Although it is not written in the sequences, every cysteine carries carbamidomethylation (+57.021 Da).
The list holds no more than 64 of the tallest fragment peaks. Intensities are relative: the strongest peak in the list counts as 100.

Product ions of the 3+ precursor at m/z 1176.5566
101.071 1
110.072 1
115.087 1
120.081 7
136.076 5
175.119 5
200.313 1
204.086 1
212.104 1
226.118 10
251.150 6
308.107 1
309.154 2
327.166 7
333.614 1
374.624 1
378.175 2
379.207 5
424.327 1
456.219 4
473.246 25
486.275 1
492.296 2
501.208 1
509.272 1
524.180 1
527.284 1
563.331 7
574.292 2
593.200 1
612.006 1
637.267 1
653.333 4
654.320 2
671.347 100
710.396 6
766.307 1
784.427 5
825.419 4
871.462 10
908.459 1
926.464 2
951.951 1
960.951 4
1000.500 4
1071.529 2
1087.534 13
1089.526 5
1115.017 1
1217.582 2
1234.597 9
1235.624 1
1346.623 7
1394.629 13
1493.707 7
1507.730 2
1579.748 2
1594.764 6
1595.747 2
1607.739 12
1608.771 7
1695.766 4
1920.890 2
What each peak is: y1 at 175.119; y4 at 473.246; y5 at 574.292; y6 at 671.347; y7 at 784.427; y8 at 871.462; y9 at 1000.500; y10 at 1087.534; y11 at 1234.597; y12 at 1394.629; y13 at 1507.730; y14 at 1594.764; y17 at 1920.890; y17++ at 960.951; b2 at 251.150; b3 at 379.207; b4 at 492.296; b5 at 563.331; b6 at 710.396; b7 at 825.419; b8 at 926.464; b9 at 1089.526; b10 at 1217.582; b11 at 1346.623; b12 at 1493.707; b13 at 1607.739; y4-NH3 at 456.219; y6-H2O at 653.333; y6-NH3 at 654.320; y6-H2O++ at 327.166; y17-H2O++ at 951.951; b8-H2O at 908.459; b9-H2O at 1071.529; a13 at 1579.748; int. NP at 212.104; int. PQ at 226.118; int. CF at 308.107; int. CFSE at 524.180; int. PQTSL at 527.284; immonium Q at 101.071; immonium H at 110.072; immonium F at 120.081; immonium Y at 136.076
Sequence: LHQLAFDTYQEFNPQTSLCFSESIPTPSNR (secure, 99%)
Modifications: only the fixed ones; Calculated mass: 3526.6463 Da; Intensity explained: 90%; Bond coverage: 24 of 29; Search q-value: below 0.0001; Taxon: Homo sapiens; Observed mass: 3526.648 Da; Order not shown by the fragments: L1-H2, P14-T16, P27-N29

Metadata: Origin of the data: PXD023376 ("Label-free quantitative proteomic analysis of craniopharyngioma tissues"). organism=Homo sapiens. Protease for the digest: trypsin. The fragmentation method was HCD, and the measurements were made on Q Exactive Plus.